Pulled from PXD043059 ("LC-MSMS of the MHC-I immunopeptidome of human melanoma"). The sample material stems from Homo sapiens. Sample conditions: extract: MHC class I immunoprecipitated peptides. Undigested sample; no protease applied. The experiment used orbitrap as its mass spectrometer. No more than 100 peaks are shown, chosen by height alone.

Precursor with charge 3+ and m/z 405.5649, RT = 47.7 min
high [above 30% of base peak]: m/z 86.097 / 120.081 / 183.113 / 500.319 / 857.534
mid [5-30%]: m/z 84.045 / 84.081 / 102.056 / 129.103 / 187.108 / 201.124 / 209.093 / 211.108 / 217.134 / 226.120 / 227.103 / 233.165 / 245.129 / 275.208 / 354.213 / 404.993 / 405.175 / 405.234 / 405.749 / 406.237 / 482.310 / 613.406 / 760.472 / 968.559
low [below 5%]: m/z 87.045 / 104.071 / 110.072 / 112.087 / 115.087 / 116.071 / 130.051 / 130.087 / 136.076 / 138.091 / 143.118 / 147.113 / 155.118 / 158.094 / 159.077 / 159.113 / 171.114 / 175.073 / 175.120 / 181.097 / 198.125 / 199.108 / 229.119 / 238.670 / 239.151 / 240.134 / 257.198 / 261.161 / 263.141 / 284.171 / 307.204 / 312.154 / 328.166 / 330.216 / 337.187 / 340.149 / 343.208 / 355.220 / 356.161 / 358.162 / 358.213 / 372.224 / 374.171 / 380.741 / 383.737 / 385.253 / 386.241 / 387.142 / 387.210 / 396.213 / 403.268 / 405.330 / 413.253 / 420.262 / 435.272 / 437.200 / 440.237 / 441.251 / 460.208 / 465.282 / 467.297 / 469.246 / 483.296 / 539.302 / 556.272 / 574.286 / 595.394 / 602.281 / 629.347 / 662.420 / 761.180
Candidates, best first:
1. EVEPFIPQKK: 99%
Theoretical neutral mass: 1213.6707 Da | Backbone bonds with an ion: 8 of 9 | Protein match: Selenocysteine insertion sequence-binding protein 2-like (SECISBP2L, Q93073) | Taxon: Homo sapiens | Residues the ladder does not order: E1-V2
Ions assigned: y1 (147.11); y2 (275.21); y3 (403.27); y4 (500.32); y5 (613.41); y5++ (307.20); y6 (760.47); y6++ (380.74); y7 (857.53); b2 (229.12); b3 (358.16); b5 (602.28); y1-H2O (129.10); y1-NH3 (130.09); y2-H2O (257.20); y3-NH3 (386.24); y4-H2O (482.31); y4-NH3 (483.30); y6-NH3++ (372.22); y8-H2O (968.56); b2-H2O (211.11); b3-H2O (340.15); b4-H2O (437.20); a1 (102.06); a2 (201.12); a5 (574.29); internal-PQ-CO (198.13); internal-EP-CO (199.11); internal-EP-H2O (209.09); internal-PF-CO (217.13); internal-PQ (226.12); internal-EP (227.10); internal-FI-CO (233.17); internal-PF (245.13); internal-FI (261.16); internal-PQK (354.21); internal-EPF-H2O (356.16); internal-PFI (358.21); internal-EPF (374.17); internal-IPQK (467.30); immonium E-H2O (84.05); immonium K-NH3 (84.08); immonium L/I (86.10); immonium F (120.08); internal-PQK M+1 (355.22)